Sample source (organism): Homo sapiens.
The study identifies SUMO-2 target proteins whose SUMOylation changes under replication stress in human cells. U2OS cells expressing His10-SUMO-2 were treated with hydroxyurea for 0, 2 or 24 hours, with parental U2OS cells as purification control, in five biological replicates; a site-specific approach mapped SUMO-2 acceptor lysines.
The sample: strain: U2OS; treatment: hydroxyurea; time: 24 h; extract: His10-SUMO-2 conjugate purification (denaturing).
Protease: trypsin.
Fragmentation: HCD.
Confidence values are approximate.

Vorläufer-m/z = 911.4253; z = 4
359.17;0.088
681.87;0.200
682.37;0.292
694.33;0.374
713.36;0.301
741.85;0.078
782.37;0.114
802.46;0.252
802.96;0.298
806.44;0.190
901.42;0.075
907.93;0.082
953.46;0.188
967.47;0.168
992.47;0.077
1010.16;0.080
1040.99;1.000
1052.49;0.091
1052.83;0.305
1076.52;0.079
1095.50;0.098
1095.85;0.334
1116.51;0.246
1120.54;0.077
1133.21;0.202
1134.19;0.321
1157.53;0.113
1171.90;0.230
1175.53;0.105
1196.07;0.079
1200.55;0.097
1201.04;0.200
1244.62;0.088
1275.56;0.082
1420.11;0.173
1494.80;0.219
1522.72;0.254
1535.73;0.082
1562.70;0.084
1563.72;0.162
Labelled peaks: [(359.17, "b3"), (694.33, "y17(3+)"), (806.44, "y6"), (901.42, "b7"), (992.47, "y16(2+)"), (1040.99, "y17(2+)"), (1052.49, "y26(3+)"), (1052.83, "y26(3+) M+1"), (1076.52, "y18(2+)"), (1095.50, "y27(3+)"), (1133.21, "y28(3+)"), (1244.62, "b10"), (1562.70, "b13")]
Plausible peptides: {"MNLEQERPFVC(cam)SAPGC(cam)SQRFPTEDHLMIHR": "high"}
Modified residues: carbamidomethylation on C11 and carbamidomethylation on C16
Calculated mass: 3641.6748 Da
Precursor mass error: -0.8 ppm
Bond coverage: 9 of 29
Protein: Cyclic AMP-responsive element-binding protein 5 (CREB5, Q02930)
Protein positions: 8-37
Protein's organism: Homo sapiens
Neutral mass: 3641.672 Da
Residues whose order the peaks leave open: M1-N2, Q5-R7, P8-V10, C11-S12, G15-D24, H25-R30